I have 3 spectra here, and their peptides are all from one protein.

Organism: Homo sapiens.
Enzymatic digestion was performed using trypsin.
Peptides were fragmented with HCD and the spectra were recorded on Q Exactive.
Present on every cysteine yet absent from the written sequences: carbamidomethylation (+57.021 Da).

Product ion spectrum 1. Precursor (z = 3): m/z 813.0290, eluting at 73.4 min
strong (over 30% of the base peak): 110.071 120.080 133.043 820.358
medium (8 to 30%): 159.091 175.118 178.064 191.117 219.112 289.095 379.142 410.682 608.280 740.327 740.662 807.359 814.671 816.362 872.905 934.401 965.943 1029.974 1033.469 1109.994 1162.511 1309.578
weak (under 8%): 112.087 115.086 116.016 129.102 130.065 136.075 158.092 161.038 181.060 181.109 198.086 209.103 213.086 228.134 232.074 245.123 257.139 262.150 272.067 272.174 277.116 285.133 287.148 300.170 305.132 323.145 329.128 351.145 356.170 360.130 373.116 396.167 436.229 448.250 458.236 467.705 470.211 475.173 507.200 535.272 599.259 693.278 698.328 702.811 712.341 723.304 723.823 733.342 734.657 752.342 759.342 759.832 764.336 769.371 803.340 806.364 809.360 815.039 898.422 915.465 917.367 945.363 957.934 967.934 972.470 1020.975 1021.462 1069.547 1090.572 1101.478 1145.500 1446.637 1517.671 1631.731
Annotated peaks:
y1 175.118
y2 262.150
y4 448.250
y5 608.280
y6 723.304
y7 820.358
y7++ 410.682
y8 934.401
y8++ 467.705
y9 1033.469
y10 1162.511
y11 1309.578
y12 1446.637
y12++ 723.823
y13 1517.671
y13++ 759.342
y14++ 816.362
y15++ 872.905
y16++ 965.943
y17++ 1029.974
y18++ 1109.994
y18+++ 740.327
y19++ 1145.500
b2 219.112
b3 379.142
b4 507.200
b5 693.278
b6 806.364
b11++ 702.811
b12++ 752.342
b13++ 809.360
y1-NH3 158.092
y2-NH3 245.123
y8-NH3 917.367
y17-H2O++ 1020.975
y17-NH3++ 1021.462
y18-NH3++ 1101.478
a2 191.117
a3 351.145
precursor-NH3+++ 807.359
int(AH-CO) 181.109
int(AH) 209.103
int(PD) 213.086
int(LN) 228.134
int(AC) 232.074
int(HF-CO) 257.139
int(WL-CO) 272.174
int(FE) 277.116
int(HF) 285.133
int(CQ) 289.095
int(WL) 300.170
int(NAH) 323.145
int(AHF) 356.170
int(ACQ) 360.130
int(PDC) 373.116
int(LNAH) 436.229
int(NAHF) 470.211
int(CQW) 475.173
Imm-H 110.071
Imm-R-NH3 112.087
Imm-F 120.080
Imm-C(cam) 133.043
Imm-W 159.091
y18+++ M+1 740.662
Best match: FACQWLNAHFEVNPDCSVSR
Estimated probability: 99%

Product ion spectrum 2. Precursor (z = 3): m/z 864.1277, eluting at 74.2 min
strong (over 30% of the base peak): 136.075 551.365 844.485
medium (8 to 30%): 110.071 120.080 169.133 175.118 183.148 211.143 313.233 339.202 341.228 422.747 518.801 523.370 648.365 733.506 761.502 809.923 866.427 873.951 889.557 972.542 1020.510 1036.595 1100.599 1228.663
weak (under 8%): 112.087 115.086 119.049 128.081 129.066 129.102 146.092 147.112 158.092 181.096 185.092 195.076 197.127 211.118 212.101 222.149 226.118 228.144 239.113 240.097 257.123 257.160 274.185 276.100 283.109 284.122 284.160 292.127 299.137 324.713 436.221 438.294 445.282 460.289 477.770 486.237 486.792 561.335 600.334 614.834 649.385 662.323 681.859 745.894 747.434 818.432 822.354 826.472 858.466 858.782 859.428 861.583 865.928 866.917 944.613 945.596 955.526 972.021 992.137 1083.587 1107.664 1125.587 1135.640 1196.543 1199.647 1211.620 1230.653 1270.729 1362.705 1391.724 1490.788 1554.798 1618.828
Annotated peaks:
y1 175.118
y2 274.185
y4 460.289
y5 561.335
y6 648.365
y7 747.434
y8 844.485
y8++ 422.747
y9 972.542
y10 1100.599
y11 1228.663
y11++ 614.834
y12 1391.724
y13 1554.798
y17++ 1020.510
y19++ 1125.587
b2 228.144
b3 341.228
b5 551.365
b6++ 324.713
b7 761.502
b8 889.557
b8++ 445.282
b9 1036.595
b9++ 518.801
b10 1199.647
b10++ 600.334
b11 1362.705
b11++ 681.859
b12 1490.788
b12++ 745.894
b13 1618.828
b13++ 809.923
b14++ 873.951
b16++ 972.021
y1-NH3 158.092
y2-NH3 257.160
y8-H2O 826.472
y9-NH3 955.526
y9-H2O++ 477.770
y10-NH3 1083.587
y11-NH3 1211.620
b2-NH3 211.118
a3 313.233
a5 523.370
a7 733.506
precursor-NH3+++ 858.466
int(PV-CO) 169.133
int(IP-CO) 183.148
int(PV) 197.127
int(IP) 211.143
int(QP) 226.118
int(QQ) 257.123
int(QM[Oxidation]) 276.100
int(PVS) 284.160
int(YQ) 292.127
int(PIQ) 339.202
int(PIQM[Oxidation]) 486.237
Imm-R-NH3 112.087
Imm-Y 136.075
Best match: RAIPLPIQM[Oxidation]YYQQQPVSTSVVR
Estimated probability: 99%

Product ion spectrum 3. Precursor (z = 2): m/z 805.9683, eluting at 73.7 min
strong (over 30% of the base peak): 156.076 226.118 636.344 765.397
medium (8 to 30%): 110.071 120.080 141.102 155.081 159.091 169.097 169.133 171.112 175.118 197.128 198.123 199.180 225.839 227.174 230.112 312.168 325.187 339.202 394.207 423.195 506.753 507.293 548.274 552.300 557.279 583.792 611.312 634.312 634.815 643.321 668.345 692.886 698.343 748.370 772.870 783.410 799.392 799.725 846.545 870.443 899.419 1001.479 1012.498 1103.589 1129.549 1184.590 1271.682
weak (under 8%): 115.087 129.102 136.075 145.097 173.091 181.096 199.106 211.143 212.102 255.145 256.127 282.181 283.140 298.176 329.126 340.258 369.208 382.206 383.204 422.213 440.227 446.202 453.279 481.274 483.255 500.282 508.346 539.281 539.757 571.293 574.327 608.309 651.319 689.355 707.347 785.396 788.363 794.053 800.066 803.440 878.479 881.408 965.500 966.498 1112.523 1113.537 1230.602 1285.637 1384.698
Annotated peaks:
y1 175.118
y5 571.293
y6 668.345
y7 765.397
y7++ 383.204
y8 878.479
y10 1103.589
y10++ 552.300
y12 1271.682
y12++ 636.344
y13++ 692.886
b2 227.174
b3 340.258
b5 508.346
b8 846.545
y6-NH3 651.319
y7-NH3 748.370
a2 199.180
int(LPA) 282.181
int(PQI) 339.202
int(PAPQ) 394.207
int(PPNN) 423.195
int(PAPQI) 507.293
Best match: LILPAPQIPPPNNAR
Estimated probability: 99%

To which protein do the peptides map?
AT-rich interactive domain-containing protein 2 (ARID2, Q68CP9).